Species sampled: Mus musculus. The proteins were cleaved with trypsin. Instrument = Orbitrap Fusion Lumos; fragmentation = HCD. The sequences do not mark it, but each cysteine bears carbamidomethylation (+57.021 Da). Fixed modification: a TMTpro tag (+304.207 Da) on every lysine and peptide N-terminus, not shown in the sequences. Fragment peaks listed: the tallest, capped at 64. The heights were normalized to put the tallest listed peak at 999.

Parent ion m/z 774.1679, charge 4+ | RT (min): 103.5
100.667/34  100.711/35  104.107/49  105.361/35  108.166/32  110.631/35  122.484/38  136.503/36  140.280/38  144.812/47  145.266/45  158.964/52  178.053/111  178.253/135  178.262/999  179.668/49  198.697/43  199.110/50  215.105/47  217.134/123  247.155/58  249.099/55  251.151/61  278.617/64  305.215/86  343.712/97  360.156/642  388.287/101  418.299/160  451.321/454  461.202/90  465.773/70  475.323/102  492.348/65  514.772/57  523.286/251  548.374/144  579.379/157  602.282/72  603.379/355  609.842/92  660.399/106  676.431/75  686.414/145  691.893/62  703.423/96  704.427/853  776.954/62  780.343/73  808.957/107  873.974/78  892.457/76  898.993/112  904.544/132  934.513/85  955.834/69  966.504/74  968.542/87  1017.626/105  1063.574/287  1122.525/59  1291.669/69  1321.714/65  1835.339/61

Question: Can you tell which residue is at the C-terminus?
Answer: Lysine (K).

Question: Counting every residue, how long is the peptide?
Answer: Residues: 22.

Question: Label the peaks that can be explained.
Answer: 451.321 = y1 +K; 579.379 = y2 +Q; 968.542 = y5 +EM[Oxidation]L; 609.842 = y7(2+) +HL; 808.957 = y11(2+); 966.504 = y14(2+) +ADE; 418.299 = b1 +L; 475.323 = b2 +G; 603.379 = b3 +Q; 704.427 = b4 +T; 1063.574 = b7 +PFD; 904.544 = y5-64; 1017.626 = y6-64; 776.954 = y11-64(2+); 934.513 = y14-64(2+); 686.414 = b4-18; 676.431 = a4; 360.156 = internal PFD; 461.202 = internal TPFD; 305.215 = whole tag

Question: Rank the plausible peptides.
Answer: LGQTPFDVADEGLVEHLEM[Oxidation]LQK
Certainty: very high, 99%
Alternatives: n/a

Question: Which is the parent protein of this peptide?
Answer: Protein phosphatase 1 regulatory subunit 12B (Ppp1r12b, Q8BG95), residues 282 to 303.

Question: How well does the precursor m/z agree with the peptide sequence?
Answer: The error is +2.4 ppm relative to the theoretical m/z of 774.1660.

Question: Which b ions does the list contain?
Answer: b1, b2, b3, b4 and b7.